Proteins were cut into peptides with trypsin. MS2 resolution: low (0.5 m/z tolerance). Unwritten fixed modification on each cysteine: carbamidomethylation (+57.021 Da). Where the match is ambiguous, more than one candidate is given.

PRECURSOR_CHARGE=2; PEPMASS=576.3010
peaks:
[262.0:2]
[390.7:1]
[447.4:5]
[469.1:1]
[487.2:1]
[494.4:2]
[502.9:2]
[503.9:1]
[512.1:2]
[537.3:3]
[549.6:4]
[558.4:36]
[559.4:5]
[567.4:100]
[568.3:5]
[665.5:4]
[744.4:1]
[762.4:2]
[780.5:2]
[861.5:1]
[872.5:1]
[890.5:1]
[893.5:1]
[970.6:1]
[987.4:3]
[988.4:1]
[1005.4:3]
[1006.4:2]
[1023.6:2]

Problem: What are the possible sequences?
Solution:
#1 EELDKFKDK	99%

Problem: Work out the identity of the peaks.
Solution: 537.3 [y4] | 665.5 [y5] | 447.4 [y7(2+)] | 512.1 [y8(2+)] | 487.2 [b4] | 890.5 [b7] | 872.5 [b7-H2O] | 987.4 [b8-H2O] | 567.4 [precursor-H2O(2+)]

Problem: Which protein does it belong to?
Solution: Tight junction-associated protein 1 (TJAP1, Q5JTD0), residues 86 to 94.